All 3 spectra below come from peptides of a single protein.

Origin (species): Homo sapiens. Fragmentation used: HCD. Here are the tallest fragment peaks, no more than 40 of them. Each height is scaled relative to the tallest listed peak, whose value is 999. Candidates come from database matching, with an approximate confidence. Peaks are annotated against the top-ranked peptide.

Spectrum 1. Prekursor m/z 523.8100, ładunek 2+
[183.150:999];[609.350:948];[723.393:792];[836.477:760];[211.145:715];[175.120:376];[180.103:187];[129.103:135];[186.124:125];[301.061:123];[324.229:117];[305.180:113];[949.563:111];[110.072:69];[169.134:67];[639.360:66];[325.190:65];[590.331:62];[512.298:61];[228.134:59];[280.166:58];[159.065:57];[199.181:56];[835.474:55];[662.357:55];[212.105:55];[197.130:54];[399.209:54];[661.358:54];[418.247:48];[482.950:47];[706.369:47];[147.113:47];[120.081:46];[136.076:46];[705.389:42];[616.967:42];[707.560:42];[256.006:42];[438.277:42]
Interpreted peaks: {"y_1": 175.120, "y_3": 399.209, "y_4": 512.298, "y_5": 609.350, "y_5^2": 305.180, "y_6": 723.393, "y_7": 836.477, "y_8": 949.563, "b_2": 211.145, "b_3": 324.229, "b_4": 438.277, "y_6-H2O": 705.389, "y_6-NH3": 706.369, "a_2": 183.150, "internal NP": 212.105, "internal IN": 228.134, "internal INP": 325.190, "Imm-H": 110.072}
Leading candidate: PLINPISHR 99%

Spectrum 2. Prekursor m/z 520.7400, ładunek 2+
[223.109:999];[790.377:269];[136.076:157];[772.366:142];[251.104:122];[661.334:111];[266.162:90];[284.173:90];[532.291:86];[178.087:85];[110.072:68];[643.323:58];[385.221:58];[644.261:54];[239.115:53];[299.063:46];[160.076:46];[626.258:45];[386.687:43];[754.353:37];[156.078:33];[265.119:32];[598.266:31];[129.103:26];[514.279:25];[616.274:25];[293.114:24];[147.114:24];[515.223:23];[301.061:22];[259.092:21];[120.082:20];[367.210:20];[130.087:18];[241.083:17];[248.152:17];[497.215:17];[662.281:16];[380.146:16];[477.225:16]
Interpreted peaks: {"y_1": 147.114, "y_2": 284.173, "y_3": 385.221, "y_4": 532.291, "y_5": 661.334, "y_6": 790.377, "y_7^2": 477.225, "b_2": 251.104, "b_3": 380.146, "y_1-H2O": 129.103, "y_1-NH3": 130.087, "y_2-H2O": 266.162, "y_3-H2O": 367.210, "y_4-H2O": 514.279, "y_5-H2O": 643.323, "y_6-H2O": 772.366, "y_6-H2O^2": 386.687, "a_2": 223.109, "internal TH": 239.115, "internal EE-H2O": 241.083, "internal EE": 259.092, "internal YE-CO": 265.119, "internal YE": 293.114, "Imm-H": 110.072, "Imm-F": 120.082, "Imm-Y": 136.076}
Leading candidate: SYEEFTHK 99%

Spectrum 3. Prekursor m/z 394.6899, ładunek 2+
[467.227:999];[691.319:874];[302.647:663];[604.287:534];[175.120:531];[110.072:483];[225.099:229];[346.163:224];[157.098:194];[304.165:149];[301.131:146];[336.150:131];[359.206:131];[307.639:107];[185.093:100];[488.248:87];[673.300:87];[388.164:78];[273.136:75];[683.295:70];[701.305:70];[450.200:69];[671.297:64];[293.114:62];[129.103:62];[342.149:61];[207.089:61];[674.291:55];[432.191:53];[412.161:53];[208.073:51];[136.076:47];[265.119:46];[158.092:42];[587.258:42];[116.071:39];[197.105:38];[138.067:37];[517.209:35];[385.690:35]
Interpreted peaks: {"y_1": 175.120, "y_2": 304.165, "y_3": 467.227, "y_4": 604.287, "y_4^2": 302.647, "y_5": 691.319, "y_5^2": 346.163, "b_2": 185.093, "y_1-NH3": 158.092, "y_3-NH3": 450.200, "y_4-NH3": 587.258, "y_5-NH3": 674.291, "a_2": 157.098, "internal SH-CO": 197.105, "internal SH-H2O": 207.089, "internal SH": 225.099, "internal YE-CO": 265.119, "internal HY-CO": 273.136, "internal YE": 293.114, "internal HY": 301.131, "internal SHY": 388.164, "internal SHYE": 517.209, "Imm-H": 110.072, "Imm-Y": 136.076}
Leading candidate: PSHYER 99%

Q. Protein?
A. Pre-mRNA-processing-splicing factor 8 (PRPF8, Q6P2Q9).